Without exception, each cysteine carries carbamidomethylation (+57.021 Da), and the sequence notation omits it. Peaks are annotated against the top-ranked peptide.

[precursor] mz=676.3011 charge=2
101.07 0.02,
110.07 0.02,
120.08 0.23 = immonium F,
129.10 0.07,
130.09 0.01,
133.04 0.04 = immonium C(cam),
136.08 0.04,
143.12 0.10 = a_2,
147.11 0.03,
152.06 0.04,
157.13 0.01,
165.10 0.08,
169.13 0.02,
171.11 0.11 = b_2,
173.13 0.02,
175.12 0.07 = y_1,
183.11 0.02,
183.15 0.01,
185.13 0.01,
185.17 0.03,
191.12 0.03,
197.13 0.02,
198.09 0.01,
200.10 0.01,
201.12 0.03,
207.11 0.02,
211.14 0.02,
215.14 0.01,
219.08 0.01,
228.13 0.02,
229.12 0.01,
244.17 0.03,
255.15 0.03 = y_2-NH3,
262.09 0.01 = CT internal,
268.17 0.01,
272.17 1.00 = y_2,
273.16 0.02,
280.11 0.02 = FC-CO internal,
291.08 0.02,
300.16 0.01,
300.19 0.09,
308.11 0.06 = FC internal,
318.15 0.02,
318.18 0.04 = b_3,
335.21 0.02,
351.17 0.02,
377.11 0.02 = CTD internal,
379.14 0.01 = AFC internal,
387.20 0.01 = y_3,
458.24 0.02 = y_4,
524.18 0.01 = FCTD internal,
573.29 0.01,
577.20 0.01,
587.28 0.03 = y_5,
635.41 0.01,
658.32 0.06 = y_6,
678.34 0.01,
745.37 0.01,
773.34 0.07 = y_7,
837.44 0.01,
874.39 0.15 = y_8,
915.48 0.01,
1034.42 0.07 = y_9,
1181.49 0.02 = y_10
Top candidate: VAFCTDAEADPR (confidence 0.99)
PTMs: only the fixed ones
Calculated monoisotopic mass: 1350.5874 Da
Error: +0.2 ppm
Matched intensity: 69%
Observed mass: 1350.588 Da
Stretches of unproven order: V1-A2

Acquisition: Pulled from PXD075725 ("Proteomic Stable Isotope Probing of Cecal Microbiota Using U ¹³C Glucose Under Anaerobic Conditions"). The sample: organism: mouse cecal microbiota; treatment: 100% U-13C glucose labelling; medium: deoxygenated M9 medium with 0.3 g/L sodium thioglycolate; setting: anaerobic incubation. Digest: trypsin. Peptides were fragmented with HCD and the spectra were recorded on Orbitrap Fusion Lumos.